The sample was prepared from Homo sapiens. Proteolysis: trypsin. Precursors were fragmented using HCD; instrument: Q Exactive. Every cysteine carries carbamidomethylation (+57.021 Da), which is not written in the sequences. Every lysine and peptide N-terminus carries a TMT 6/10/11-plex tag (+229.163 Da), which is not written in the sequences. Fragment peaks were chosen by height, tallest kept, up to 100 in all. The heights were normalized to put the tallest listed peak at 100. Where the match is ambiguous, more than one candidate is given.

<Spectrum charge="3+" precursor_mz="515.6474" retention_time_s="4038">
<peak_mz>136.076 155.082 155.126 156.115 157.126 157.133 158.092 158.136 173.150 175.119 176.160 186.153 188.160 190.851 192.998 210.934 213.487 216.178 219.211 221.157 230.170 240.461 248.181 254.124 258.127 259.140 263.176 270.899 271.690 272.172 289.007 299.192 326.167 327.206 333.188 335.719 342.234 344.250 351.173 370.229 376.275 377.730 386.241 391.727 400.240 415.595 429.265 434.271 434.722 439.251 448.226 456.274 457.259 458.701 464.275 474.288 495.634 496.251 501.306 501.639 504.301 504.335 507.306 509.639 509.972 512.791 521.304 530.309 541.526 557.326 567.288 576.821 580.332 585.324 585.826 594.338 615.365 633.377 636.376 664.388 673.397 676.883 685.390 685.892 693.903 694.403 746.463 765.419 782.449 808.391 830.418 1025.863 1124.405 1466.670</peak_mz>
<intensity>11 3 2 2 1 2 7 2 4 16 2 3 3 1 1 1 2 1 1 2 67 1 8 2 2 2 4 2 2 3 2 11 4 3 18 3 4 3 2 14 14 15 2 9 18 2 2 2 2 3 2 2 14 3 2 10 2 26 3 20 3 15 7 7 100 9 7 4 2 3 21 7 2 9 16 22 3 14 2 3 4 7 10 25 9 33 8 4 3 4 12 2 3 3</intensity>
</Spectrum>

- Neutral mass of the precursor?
  First m/z − 1.00728, then × 3: 1543.920 Da.

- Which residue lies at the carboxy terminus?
  K, lysine.

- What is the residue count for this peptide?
  It has 8 residues.

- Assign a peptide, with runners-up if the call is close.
  RRQEIEQK
Assignment confidence: 0.99
Runners-up: n/a

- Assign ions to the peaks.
  y1 = 376.28 | y2 = 504.34 | y3 = 633.38 | y4 = 746.46 | y7(2+) = 580.33 | b2(2+) = 271.69 | b3(2+) = 335.72 | b4(2+) = 400.24 | b6(2+) = 521.30 | y3-H2O = 615.37 | b2-NH3(2+) = 263.18 | b3-NH3(2+) = 327.21 | b4-NH3 = 782.45 | b4-NH3(2+) = 391.73 | b6-NH3(2+) = 512.79 | b7-NH3(2+) = 576.82 | precursor-H2O(3+) = 509.64 | precursor-NH3(3+) = 509.97 | tag ion = 230.17

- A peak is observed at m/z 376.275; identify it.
  mz=376.275; ion=y1; description=the last residue (K), charge 1+